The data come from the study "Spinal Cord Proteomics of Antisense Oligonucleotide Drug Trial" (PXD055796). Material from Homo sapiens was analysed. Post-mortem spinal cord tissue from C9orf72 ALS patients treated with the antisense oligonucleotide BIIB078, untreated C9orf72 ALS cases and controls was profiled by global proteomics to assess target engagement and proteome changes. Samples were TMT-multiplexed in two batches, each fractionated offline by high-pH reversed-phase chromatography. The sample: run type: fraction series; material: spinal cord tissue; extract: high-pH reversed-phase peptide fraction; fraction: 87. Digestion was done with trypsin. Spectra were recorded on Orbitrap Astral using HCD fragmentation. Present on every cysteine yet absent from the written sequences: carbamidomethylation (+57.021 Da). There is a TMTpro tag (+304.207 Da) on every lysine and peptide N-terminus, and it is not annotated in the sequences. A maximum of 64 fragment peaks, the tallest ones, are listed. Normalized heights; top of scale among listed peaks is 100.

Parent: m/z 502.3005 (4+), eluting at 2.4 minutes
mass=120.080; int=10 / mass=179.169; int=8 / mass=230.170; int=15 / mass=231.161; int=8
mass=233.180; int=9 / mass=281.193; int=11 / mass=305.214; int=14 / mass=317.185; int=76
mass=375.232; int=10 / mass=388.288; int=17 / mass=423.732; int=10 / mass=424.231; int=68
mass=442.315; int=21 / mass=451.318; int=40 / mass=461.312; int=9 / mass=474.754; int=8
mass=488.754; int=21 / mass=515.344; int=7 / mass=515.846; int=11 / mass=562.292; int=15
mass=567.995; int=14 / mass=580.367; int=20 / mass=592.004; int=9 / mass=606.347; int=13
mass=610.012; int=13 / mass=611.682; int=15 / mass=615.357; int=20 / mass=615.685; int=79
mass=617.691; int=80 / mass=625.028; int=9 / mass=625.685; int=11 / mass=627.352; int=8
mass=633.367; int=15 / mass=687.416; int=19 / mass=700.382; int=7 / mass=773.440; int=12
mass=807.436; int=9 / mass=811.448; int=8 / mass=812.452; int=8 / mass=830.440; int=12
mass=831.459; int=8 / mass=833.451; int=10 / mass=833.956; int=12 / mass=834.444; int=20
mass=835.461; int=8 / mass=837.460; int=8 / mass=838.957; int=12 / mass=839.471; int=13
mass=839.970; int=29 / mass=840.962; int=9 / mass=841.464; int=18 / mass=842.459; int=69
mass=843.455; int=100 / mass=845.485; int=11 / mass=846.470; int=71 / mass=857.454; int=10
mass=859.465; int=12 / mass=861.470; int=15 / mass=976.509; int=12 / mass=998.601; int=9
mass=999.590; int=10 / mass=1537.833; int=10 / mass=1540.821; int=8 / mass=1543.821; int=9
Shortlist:
* RGDVDEFKK (confidence 0.99)
Mods: only the fixed ones; Error: -2.4 ppm; Backbone bonds with an ion: 6 of 8; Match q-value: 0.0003; From protein: Protein FAM118B (FAM118B, Q9BPY3); Protein's organism: Homo sapiens; Order not fixed by the main ion series: G2-D3, V4-D5
Assignments:
mass=120.080; int=10; id=imm F / mass=179.169; int=8; id=none / mass=230.170; int=15; id=none / mass=231.161; int=8; id=b1(2+)
mass=233.180; int=9; id=none / mass=281.193; int=11; id=none / mass=305.214; int=14; id=tag ion / mass=317.185; int=76; id=b3(2+)
mass=375.232; int=10; id=none / mass=388.288; int=17; id=none / mass=423.732; int=10; id=none / mass=424.231; int=68; id=b5(2+)
mass=442.315; int=21; id=y2(2+) / mass=451.318; int=40; id=y1 / mass=461.312; int=9; id=b1 / mass=474.754; int=8; id=none
mass=488.754; int=21; id=b6(2+) / mass=515.344; int=7; id=none / mass=515.846; int=11; id=y3(2+) / mass=562.292; int=15; id=b7(2+)
mass=567.995; int=14; id=none / mass=580.367; int=20; id=y4(2+) / mass=592.004; int=9; id=none / mass=606.347; int=13; id=none
mass=610.012; int=13; id=none / mass=611.682; int=15; id=none / mass=615.357; int=20; id=b3-H2O / mass=615.685; int=79; id=none
mass=617.691; int=80; id=none / mass=625.028; int=9; id=none / mass=625.685; int=11; id=none / mass=627.352; int=8; id=none
mass=633.367; int=15; id=b3 / mass=687.416; int=19; id=y6(2+) / mass=700.382; int=7; id=none / mass=773.440; int=12; id=y8(2+)
mass=807.436; int=9; id=none / mass=811.448; int=8; id=none / mass=812.452; int=8; id=none / mass=830.440; int=12; id=b5-NH3
mass=831.459; int=8; id=none / mass=833.451; int=10; id=none / mass=833.956; int=12; id=none / mass=834.444; int=20; id=none
mass=835.461; int=8; id=none / mass=837.460; int=8; id=none / mass=838.957; int=12; id=none / mass=839.471; int=13; id=none
mass=839.970; int=29; id=none / mass=840.962; int=9; id=none / mass=841.464; int=18; id=none / mass=842.459; int=69; id=none
mass=843.455; int=100; id=none / mass=845.485; int=11; id=none / mass=846.470; int=71; id=none / mass=857.454; int=10; id=none
mass=859.465; int=12; id=none / mass=861.470; int=15; id=none / mass=976.509; int=12; id=b6 / mass=998.601; int=9; id=none
mass=999.590; int=10; id=none / mass=1537.833; int=10; id=b8-H2O / mass=1540.821; int=8; id=none / mass=1543.821; int=9; id=none